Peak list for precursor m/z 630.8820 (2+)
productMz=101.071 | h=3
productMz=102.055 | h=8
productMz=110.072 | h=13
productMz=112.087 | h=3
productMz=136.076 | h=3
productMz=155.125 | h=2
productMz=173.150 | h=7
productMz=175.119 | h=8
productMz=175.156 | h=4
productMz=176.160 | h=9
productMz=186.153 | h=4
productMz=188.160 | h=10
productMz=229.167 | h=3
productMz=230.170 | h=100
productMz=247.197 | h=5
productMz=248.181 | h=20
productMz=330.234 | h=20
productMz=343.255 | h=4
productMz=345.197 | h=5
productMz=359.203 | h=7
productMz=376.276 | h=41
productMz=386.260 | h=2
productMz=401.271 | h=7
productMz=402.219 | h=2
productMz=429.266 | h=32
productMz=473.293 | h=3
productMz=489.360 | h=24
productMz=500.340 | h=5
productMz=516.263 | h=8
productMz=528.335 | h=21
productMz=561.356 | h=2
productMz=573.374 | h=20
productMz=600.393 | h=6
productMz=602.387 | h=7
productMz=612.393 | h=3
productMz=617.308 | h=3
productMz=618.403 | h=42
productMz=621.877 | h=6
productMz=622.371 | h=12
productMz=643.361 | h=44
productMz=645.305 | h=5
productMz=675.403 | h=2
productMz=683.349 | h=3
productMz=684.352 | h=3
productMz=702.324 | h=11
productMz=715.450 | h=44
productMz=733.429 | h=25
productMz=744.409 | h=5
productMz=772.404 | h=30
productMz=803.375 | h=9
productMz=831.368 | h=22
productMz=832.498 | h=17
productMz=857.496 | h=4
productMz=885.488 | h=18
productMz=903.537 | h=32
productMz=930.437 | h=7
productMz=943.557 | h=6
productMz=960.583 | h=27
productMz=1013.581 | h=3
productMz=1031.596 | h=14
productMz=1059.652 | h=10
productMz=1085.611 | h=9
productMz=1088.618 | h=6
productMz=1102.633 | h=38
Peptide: [TMT6plex]-QAVDELK[TMT6plex]
Estimated probability: 80%
Other possibilities: [TMT6plex]-QAVDEIK[TMT6plex] (prob. 15%)
I/L variants: identical fragment masses.
Precursor neutral mass: 1259.749 Da
Identified fragments under the best match: Imm-Q (101.071); Imm-E (102.055); tag ion (230.170); a1 (330.234); y1 (376.276); a2 (401.271); b2 (429.266); y2 (489.360); a3 (500.340); b3 (528.335); y3-H2O (600.393); y3 (618.403); parent-H2O(2+) (621.877); parent-NH3(2+) (622.371); b4 (643.361); y4 (733.429); a5 (744.409); b5 (772.404); y5 (832.498); a6 (857.496); b6 (885.488); y6 (903.537)

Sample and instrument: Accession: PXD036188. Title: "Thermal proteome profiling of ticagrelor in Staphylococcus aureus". The sample analysed here came from Staphylococcus aureus. Conditions of this sample: tmt mix: ticagrelor doses and temperatures (2D thermal proteome profiling). Digestion protease: trypsin. Mass spectrometer used: Q Exactive.